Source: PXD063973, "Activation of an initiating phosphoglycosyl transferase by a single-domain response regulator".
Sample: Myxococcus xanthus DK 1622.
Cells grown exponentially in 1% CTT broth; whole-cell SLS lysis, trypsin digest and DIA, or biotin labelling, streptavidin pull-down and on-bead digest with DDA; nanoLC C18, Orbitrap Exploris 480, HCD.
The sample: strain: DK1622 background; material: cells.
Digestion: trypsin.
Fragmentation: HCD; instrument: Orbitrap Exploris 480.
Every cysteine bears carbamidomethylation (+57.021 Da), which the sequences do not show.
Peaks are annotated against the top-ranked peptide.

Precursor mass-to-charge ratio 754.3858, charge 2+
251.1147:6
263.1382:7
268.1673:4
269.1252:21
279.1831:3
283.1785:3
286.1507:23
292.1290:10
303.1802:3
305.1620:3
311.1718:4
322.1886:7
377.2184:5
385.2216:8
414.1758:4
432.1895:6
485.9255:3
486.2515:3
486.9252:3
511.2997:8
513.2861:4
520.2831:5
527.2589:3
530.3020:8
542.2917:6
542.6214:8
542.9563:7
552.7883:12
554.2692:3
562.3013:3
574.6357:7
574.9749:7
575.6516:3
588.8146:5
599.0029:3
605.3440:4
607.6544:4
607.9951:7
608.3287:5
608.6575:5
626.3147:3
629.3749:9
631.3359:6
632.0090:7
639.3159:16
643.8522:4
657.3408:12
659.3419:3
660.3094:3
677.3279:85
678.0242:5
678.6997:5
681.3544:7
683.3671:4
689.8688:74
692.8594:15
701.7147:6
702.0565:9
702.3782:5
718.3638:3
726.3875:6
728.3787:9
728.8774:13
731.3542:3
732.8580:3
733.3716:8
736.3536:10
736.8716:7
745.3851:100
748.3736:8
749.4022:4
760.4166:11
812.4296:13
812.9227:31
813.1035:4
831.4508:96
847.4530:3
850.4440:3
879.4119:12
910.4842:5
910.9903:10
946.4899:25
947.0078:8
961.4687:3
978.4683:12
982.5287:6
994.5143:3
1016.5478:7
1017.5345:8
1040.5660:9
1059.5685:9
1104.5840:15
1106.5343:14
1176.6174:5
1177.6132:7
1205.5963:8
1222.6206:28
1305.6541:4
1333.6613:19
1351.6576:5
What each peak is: 745.3851 precursor-H2O++ | 831.4508 y7 | 677.3279 b5 | 689.8688 y11++ | 1222.6206 y10 | 946.4899 y8 | 286.1507 b2 | 269.1252 b2-NH3 | 1333.6613 b11 | 1106.5343 b9 | 978.4683 b8 | 879.4119 b7 | 760.4166 y6 | 629.3749 y5 | 1059.5685 y9 | 385.2216 y3-NH3 | 530.3020 y4 | 1205.5963 b10 | 748.3736 b6 | 681.3544 y11-NH3++ | 1177.6132 a10 | 432.1895 b3-NH3 | 513.2861 y4-NH3 | 660.3094 b5-NH3 | 562.3013 b4 | 303.1802 y2
ID: ERYLDAMVQVQR
Match confidence: 0.99
Modifications: none
Calculated monoisotopic mass: 1506.7613 Da
Backbone bonds with an ion: 11 of 11
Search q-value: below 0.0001
Source protein: histidine kinase (MXAN_0612, Q1DEP3)
Position in protein: 169-180
Neutral mass: 1506.757 Da